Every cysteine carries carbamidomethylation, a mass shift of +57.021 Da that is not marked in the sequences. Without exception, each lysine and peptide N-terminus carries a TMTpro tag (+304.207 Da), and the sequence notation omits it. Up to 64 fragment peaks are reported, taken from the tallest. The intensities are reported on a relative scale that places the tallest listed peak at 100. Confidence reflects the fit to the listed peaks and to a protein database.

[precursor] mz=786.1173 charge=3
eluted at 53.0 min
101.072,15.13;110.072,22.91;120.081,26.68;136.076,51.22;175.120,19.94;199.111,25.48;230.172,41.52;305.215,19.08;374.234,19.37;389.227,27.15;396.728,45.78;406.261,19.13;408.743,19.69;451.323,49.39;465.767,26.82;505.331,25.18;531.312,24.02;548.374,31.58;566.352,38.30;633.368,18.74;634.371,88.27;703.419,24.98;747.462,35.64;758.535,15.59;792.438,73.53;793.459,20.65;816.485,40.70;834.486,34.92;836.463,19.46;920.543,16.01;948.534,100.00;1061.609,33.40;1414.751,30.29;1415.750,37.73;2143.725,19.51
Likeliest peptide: TIDISNLYIGGLPEDK
Estimated probability: 99%
Modifications: only the fixed ones
Elemental formula: C94[13C]14H176N20[15N]4O33
Calculated monoisotopic mass: 2355.3183 Da
Backbone bonds with an ion: 9 of 15
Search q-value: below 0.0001
Residues the ladder does not order: I2-D3, Y8-L12, P13-E14
Annotated peaks: b6 at 948.534, b3 at 634.371, y4 at 792.438, immonium Y at 136.076, y1 at 451.323, y4^2+ at 396.728, b5-H2O at 816.485, y2 at 566.352, b4 at 747.462, b5 at 834.486, b7 at 1061.609, b1 at 406.261, tag ion at 305.215

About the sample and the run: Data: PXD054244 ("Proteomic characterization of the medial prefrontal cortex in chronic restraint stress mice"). Species sampled: Mus musculus. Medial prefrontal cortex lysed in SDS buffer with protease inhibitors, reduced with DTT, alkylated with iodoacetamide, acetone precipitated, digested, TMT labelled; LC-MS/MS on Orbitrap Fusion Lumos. Experimental condition: material: medial prefrontal cortex. Proteolysis: trypsin. Note that the instrument was Orbitrap Fusion Lumos.